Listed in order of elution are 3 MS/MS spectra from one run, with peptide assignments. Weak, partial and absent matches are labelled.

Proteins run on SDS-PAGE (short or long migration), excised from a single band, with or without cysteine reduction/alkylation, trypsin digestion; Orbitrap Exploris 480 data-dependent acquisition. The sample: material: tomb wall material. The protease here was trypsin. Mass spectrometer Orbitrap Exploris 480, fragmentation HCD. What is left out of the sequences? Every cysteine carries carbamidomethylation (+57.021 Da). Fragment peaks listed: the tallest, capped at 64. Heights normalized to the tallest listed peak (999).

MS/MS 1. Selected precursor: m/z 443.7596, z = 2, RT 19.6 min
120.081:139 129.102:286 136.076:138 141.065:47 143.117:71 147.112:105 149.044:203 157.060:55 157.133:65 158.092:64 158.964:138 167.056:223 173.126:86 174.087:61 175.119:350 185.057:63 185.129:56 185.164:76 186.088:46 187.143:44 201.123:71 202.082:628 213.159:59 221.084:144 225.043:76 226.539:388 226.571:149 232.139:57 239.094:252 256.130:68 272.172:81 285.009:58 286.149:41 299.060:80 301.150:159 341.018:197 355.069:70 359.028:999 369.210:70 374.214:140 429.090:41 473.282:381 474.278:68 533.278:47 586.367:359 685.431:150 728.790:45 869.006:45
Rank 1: SNVIVAGAR
Estimated confidence: very likely
Mods: none; Precursor error: +1.6 ppm; Backbone bonds with an ion: 5 of 8; Observed mass: 885.505 Da
Fragment annotation:
202.082 b(2)
473.282 y(5)
586.367 y(6)
175.119 y(1)
301.150 b(3)
685.431 y(7)
374.214 y(4)
158.092 y(1)-NH3
185.057 b(2)-NH3
174.087 a(2)
286.149 y(3)-NH3

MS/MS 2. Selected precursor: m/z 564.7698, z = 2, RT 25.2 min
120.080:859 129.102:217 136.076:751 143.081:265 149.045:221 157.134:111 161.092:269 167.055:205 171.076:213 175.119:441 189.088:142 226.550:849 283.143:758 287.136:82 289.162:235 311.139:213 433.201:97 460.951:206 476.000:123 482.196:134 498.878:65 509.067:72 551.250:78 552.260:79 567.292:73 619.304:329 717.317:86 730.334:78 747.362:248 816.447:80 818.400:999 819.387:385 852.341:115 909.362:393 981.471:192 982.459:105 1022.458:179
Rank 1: none found
Observed mass: 1127.525 Da

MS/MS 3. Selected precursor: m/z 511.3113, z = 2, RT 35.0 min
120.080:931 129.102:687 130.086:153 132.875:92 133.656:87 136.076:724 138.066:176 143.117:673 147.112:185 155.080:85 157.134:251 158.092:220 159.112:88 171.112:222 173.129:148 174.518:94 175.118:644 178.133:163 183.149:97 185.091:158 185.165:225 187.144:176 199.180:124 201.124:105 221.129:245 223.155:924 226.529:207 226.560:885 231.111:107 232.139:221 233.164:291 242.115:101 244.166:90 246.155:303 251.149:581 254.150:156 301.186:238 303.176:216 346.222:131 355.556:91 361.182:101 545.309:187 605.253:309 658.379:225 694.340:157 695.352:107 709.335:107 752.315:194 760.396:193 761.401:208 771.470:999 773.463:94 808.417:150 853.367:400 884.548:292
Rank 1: no confident match
Observed mass: 1020.608 Da